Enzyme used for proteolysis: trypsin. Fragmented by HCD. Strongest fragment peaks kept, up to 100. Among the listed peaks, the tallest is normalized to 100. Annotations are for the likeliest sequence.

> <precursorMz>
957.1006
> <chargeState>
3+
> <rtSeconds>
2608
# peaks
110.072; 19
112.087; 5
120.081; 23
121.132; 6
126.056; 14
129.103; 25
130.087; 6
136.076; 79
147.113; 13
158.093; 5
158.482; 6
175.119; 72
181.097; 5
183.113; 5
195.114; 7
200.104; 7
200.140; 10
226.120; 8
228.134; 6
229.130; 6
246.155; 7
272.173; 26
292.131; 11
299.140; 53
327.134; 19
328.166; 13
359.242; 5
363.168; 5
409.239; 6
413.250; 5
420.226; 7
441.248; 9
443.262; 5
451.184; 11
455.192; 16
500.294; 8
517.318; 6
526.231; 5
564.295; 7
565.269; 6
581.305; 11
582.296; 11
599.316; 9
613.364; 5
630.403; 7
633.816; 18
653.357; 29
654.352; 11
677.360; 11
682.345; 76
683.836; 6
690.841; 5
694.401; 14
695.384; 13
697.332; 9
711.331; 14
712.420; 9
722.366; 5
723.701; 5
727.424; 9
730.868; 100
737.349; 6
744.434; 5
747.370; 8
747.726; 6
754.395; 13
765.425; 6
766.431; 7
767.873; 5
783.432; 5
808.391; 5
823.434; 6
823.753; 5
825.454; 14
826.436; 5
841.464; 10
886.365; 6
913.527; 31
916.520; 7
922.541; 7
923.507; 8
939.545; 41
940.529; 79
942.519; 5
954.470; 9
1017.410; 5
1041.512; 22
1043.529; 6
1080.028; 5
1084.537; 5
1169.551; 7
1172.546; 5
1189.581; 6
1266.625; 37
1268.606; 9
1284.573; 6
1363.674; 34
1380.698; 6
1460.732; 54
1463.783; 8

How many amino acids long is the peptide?
It contains 26 residues.

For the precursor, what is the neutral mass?
Using (m/z − 1.00728) × 3, the mass is 2868.280 Da.

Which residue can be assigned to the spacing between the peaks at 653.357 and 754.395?
The interval measures 101.038 and matches threonine (T), residue mass 101.048.

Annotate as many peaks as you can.
ion	m/z
y1 +R	175.119
y2 +P	272.173
y5 +PFH	653.357
y6 +T	754.395
y8 +EA	954.470
y9 +S	1041.512
y11 +PQ	1266.625
y11++	633.816
y12 +P	1363.674
y12++	682.345
y13 +P	1460.732
y13++	730.868
y22++	1172.546
b2 +YY	327.134
b3 +Q	455.192
b4 +A	526.231
b8	886.365
b9 +M	1017.410
y1-NH3	158.093
y13-NH3++	722.366
a2	299.140
PP internal	195.114
QA internal	200.104
PQ internal	226.120
YQ internal	292.131
YQA internal	363.168
PPPQ internal	420.226
imm H	110.072
imm R-NH3	112.087
imm F	120.081
imm Y	136.076

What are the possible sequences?
YYQAGSSEMFGSTPPPQSEATPFHPR
Est. probability: 99%
Alternative assignments: none found

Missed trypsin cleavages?
Zero missed sites.

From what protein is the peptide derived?
GDP-mannose 4,6-dehydratase (LOC123087889, A0A3B6I4A4), residues 161 to 186; the same sequence is also encoded elsewhere (other genes: 3).

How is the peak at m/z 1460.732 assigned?
m/z 1460.732 is y13: the last 13 residues (PPPQSEATPFHPR), charge 1+.